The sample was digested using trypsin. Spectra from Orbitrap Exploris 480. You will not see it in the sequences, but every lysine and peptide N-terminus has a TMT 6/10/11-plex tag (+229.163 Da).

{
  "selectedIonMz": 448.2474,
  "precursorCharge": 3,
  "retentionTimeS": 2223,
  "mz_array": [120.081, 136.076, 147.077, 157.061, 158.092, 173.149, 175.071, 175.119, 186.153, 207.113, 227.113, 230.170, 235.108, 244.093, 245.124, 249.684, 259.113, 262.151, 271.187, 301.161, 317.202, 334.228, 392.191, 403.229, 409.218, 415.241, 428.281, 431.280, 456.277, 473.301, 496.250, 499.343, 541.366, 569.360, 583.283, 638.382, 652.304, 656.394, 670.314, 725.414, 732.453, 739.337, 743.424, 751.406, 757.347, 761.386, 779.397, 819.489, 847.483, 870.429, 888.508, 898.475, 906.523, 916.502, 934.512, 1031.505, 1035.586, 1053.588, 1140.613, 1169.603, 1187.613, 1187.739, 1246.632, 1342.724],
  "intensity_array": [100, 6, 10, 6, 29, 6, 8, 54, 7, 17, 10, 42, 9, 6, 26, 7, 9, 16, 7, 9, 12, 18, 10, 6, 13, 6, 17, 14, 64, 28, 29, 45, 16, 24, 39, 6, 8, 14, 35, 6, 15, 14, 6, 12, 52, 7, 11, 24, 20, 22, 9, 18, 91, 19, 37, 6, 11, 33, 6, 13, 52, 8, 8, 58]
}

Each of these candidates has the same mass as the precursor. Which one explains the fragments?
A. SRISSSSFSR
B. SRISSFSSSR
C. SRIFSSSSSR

SRISSSSFSR, labeled A.

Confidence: 99%
Interpreted peaks: {"y1 +R": 175.119, "y2 +S": 262.151, "y3 +F": 409.218, "y4 +S": 496.250, "y5 +S": 583.283, "y6 +S": 670.314, "y7 +S": 757.347, "y8 +I": 870.429, "b1 +S": 317.202, "b2 +R": 473.301, "b6": 847.483, "b7 +S": 934.512, "y1-NH3": 158.092, "y2-NH3": 245.124, "y3-NH3": 392.191, "y6-H2O": 652.304, "y7-H2O": 739.337, "b2-NH3": 456.277, "b3-NH3": 569.360, "b4-NH3": 656.394, "b5-NH3": 743.424, "b6-H2O(2+)": 415.241, "b7-H2O": 916.502, "a6": 819.489, "a7": 906.523, "p": 1342.724, "internal SS-CO": 147.077, "internal SS-H2O": 157.061, "internal SS": 175.071, "internal SF-CO": 207.113, "internal SF": 235.108, "F immonium": 120.081, "cleaved tag": 230.170}